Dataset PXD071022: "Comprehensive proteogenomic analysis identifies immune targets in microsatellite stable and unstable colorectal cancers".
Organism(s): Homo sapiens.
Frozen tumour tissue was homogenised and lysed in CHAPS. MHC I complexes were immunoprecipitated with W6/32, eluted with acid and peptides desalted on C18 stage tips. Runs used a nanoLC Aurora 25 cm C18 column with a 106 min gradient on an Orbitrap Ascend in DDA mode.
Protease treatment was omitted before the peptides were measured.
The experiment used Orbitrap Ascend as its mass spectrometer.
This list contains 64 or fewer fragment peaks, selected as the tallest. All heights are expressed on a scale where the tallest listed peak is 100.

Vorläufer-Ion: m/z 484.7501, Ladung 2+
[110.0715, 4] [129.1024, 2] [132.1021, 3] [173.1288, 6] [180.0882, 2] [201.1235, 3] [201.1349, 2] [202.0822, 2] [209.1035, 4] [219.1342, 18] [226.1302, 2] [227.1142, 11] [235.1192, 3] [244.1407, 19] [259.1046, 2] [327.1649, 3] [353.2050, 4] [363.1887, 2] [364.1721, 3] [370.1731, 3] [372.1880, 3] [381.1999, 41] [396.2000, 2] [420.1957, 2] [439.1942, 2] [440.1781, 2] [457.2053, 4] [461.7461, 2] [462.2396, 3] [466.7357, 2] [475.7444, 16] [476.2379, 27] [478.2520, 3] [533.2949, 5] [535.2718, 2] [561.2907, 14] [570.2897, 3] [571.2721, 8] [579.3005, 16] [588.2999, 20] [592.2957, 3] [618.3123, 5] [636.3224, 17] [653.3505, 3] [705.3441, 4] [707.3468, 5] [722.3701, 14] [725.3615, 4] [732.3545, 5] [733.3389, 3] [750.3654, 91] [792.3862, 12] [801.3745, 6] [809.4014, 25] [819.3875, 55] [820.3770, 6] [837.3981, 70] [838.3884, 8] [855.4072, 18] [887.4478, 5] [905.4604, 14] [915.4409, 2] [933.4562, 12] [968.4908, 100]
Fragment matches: 110.0715 -> imm H, 132.1021 -> y(1), 201.1235 -> y(2)-H2O, 202.0822 -> NS internal, 219.1342 -> y(2), 226.1302 -> b(2)-H2O, 227.1142 -> b(2)-NH3, 235.1192 -> HP internal, 244.1407 -> b(2), 259.1046 -> GNS internal, 353.2050 -> a(3), 364.1721 -> b(3)-NH3, 370.1731 -> PTGN internal, 372.1880 -> y(4)-H2O, 381.1999 -> b(3), 457.2053 -> PTGNS internal, 475.7444 -> precursor-H2O^2+, 476.2379 -> precursor-NH3^2+, 478.2520 -> b(4), 561.2907 -> b(5)-H2O, 570.2897 -> y(6)-H2O, 571.2721 -> y(6)-NH3, 579.3005 -> b(5), 588.2999 -> y(6), 618.3123 -> b(6)-H2O, 636.3224 -> b(6), 707.3468 -> y(7)-H2O, 722.3701 -> a(7), 725.3615 -> y(7), 732.3545 -> b(7)-H2O, 733.3389 -> b(7)-NH3, 750.3654 -> b(7), 809.4014 -> a(8), 819.3875 -> b(8)-H2O, 820.3770 -> b(8)-NH3, 837.3981 -> b(8), 968.4908 -> precursor
Proposed peptide: SRHPTGNSI
Match confidence: 99%
Modified residues: none
Formula: C39H65N15O14
Theoretical neutral mass: 967.4835 Da
Mass error: +2.2 ppm
Share of listed intensity explained: 83%
Cleavages seen: 7 of 8
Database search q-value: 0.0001
From protein: DENN domain-containing protein 4C (DENND4C, Q5VZ89)
Species: Homo sapiens
Neutral mass: 967.486 Da